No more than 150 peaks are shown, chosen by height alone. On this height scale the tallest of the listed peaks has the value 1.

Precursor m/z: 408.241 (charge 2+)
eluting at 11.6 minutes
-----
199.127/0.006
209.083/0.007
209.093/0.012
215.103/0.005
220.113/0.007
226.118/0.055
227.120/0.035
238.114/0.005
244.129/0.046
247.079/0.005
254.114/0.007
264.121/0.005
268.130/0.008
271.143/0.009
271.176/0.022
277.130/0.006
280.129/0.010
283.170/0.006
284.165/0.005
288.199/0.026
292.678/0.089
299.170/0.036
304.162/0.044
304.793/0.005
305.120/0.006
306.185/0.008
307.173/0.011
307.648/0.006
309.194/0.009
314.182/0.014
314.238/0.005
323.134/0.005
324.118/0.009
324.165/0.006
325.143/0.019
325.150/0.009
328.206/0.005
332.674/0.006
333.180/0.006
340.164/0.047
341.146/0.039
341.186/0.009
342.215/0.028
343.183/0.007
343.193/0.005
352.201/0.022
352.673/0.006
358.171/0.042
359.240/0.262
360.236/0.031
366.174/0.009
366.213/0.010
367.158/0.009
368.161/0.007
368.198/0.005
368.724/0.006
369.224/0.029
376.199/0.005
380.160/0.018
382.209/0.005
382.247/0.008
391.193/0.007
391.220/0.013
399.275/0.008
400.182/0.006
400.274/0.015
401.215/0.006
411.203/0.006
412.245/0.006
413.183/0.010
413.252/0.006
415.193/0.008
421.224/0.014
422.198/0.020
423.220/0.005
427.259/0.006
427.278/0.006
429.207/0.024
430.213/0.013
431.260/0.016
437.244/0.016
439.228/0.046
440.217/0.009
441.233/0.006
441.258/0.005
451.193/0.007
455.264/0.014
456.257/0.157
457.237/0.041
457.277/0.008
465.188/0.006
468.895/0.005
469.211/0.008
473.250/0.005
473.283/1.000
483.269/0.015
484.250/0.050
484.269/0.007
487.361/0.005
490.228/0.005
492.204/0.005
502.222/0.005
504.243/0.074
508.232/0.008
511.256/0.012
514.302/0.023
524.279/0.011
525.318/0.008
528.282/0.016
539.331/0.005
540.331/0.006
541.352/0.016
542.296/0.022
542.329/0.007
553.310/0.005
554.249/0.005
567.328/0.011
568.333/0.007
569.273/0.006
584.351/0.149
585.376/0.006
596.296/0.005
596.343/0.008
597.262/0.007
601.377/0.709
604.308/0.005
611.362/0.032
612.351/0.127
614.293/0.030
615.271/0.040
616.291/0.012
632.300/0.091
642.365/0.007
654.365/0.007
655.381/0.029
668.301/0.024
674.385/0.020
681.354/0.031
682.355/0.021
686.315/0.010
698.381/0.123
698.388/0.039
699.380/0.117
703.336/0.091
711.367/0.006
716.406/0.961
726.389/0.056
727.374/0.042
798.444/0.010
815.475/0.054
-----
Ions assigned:
ion	m/z
y(2)	288.199
y(3)	359.240
y(4)	473.283
y(5)	601.377
y(6)	716.406
b(2)	215.103
b(4)	457.237
b(5)	528.282
y(2)-NH3	271.176
y(3)-NH3	342.215
y(4)-NH3	456.257
y(5)-NH3	584.351
y(5)-NH3^2	292.678
y(6)-H2O	698.388
b(4)-H2O	439.228
b(4)-NH3	440.217
b(5)-NH3	511.256
p	815.475
internal-DK	244.129
internal-NAI	299.170
internal-KNA	314.182
internal-DKN	358.171
internal-DKNA	429.207
internal-DKNA 13C	430.213
Peptide: VDKNAIR
Reliability: very strong, 99%
Modifications: none | Formula: C34H62N12O11 | Explained intensity: 64% | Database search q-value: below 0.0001 | Protein: DNA-directed RNA polymerase subunit beta (rpoB, B8GZW7) | Protein's organism: Caulobacter vibrioides

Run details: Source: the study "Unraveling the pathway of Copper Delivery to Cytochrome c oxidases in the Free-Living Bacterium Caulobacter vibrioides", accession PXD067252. Taxon: Caulobacter vibrioides NA1000. Experimental condition: strain: NA1000; material: whole cells. Peptides were produced with trypsin as the protease. Acquisition was done on timsTOF Pro.